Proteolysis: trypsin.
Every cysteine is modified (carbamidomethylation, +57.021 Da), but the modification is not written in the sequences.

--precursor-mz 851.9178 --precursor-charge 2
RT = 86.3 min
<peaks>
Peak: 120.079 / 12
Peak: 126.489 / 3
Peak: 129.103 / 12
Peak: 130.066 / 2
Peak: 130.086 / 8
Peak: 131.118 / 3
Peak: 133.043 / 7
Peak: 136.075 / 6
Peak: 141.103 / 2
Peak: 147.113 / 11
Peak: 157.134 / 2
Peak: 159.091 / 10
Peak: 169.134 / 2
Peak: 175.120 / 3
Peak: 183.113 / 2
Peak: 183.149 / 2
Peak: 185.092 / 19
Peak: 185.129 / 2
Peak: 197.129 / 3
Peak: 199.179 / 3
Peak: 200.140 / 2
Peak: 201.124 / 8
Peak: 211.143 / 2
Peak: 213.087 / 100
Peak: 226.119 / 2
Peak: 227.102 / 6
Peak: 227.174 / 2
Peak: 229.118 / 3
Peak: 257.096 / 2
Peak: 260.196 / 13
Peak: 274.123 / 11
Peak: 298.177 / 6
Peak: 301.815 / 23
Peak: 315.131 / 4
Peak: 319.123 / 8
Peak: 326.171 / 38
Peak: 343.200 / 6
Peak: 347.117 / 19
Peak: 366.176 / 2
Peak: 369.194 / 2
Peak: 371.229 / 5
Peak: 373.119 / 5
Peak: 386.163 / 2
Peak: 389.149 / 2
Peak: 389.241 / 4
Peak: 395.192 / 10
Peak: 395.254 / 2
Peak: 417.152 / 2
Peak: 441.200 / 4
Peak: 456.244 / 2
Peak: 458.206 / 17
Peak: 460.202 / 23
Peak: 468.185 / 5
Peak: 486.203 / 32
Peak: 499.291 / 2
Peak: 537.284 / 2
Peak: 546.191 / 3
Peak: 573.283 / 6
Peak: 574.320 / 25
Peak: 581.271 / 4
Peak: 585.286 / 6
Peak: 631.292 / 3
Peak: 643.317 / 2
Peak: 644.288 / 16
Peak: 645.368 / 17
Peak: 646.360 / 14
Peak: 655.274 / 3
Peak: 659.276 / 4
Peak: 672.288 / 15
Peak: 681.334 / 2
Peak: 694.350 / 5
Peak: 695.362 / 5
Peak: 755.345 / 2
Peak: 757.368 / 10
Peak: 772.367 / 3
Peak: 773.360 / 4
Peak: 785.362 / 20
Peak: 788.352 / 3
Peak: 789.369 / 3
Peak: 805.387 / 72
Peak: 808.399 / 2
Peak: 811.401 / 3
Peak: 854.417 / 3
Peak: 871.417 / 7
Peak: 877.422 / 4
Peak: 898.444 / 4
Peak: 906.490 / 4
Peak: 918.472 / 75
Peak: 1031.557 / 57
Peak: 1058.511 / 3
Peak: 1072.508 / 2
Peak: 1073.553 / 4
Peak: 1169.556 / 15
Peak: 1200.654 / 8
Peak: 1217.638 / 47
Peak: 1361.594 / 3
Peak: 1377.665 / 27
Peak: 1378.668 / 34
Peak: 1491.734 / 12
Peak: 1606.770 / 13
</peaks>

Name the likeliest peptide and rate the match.
PDICWLLCAGQELK - 0.99

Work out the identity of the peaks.
y1-H2O+ = 129.103, y1-NH3+ = 130.086, C(cam) immonium = 133.043, y1+ = 147.113, W immonium = 159.091, a2+ = 185.092, internal-LL-CO = 199.179, internal-DI-CO = 201.124, b2+ = 213.087, internal-LL = 227.174, internal-DI = 229.118, y2+ = 260.196, internal-IC = 274.123, a3+ = 298.177, internal-GQE = 315.131, internal-CW-CO = 319.123, b3+ = 326.171, internal-CW = 347.117, y3-H2O+ = 371.229, internal-DIC = 389.149, y3+ = 389.241, internal-CAGQ = 417.152, a4+ = 458.206, internal-ICW = 460.202, b4-H2O+ = 468.185, b4+ = 486.203, y4-H2O+ = 499.291, internal-ICWL = 573.283, y5+ = 574.320, a5+ = 644.288, b5+ = 672.288, a6+ = 757.368, b6+ = 785.362, y7-NH3+ = 788.352, y7+ = 805.387, b7+ = 898.444, y8+ = 918.472, y9+ = 1031.557, y10+ = 1217.638, y11+ = 1377.665, y11+ M+1 = 1378.668

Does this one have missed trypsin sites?
Count: 0.

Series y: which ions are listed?
y1, y2, y3, y5, y7, y8, y9, y10 and y11.

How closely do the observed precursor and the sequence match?
Using the theoretical m/z of 851.9182, one obtains an error of -0.5 ppm.

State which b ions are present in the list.
b2, b3, b4, b5, b6 and b7.